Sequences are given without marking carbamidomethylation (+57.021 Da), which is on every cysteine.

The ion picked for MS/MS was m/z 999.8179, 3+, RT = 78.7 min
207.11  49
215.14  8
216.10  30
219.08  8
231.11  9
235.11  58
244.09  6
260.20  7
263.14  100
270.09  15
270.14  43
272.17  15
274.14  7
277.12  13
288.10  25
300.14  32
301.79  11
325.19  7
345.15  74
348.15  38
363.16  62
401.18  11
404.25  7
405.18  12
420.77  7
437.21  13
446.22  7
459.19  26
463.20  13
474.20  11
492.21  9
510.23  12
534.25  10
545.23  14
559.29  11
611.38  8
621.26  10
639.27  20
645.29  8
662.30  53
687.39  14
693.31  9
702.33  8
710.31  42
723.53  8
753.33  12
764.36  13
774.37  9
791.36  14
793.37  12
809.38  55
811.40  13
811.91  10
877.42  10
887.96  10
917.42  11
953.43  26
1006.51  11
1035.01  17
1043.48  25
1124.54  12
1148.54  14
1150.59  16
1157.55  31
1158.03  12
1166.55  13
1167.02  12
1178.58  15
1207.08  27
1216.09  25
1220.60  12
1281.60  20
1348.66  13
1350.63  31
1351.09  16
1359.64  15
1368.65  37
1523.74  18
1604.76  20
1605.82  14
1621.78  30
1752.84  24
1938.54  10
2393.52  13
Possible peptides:
#1 FSQFEAVPHPNIKPMAYAQSSVMSSLM | 90%
PTMs: none | Formula: C134H205N33O39S3 | Monoisotopic mass: 2996.4235 Da | Bonds covered: 8 of 26 | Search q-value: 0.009 | Source protein: Serine/threonine-protein phosphatase (SMACR_04499, A0A8S9A1T8) | Residues: 453-479 | Species: Sordaria macrospora | Observed mass: 2996.432 Da | Order not shown by the fragments: F1-Q3, P8-H9, P10-M23, L26-M27
Peak assignments:
y2 263.14
b3-H2O 345.15
b3 363.16
b7 809.38
a2 207.11
b6 710.31
internal-FEA 348.15
internal-PMA 300.14
b21-NH3^2 1157.55
b12-NH3 1350.63
b22-NH3^2 1207.08
b9 1043.48
b5 639.27
b25-NH3^2 1359.64
b7-H2O 791.36
internal-PHPNIK 687.39
y4 437.21
internal-PMAY 463.20
b4 510.23
internal-QFE 405.18
internal-PHPNI 559.29
b5-H2O 621.26
internal-SQFE 492.21
internal-PNI 325.19
internal-SSV 274.14

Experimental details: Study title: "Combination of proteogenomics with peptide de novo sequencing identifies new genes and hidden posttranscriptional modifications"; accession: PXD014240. Sample: Sordaria macrospora. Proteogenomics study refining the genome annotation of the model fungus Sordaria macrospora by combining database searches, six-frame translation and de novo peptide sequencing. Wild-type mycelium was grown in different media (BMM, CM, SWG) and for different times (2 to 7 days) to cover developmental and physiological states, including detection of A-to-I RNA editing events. Sample details: strain: R19027 (wild type); genotype: wild type; genome: PRJNA391581; material: mycelium; time: 7 days; medium: BMM liquid medium; method: trypsin digestion, pH 8. Digestion protease: trypsin.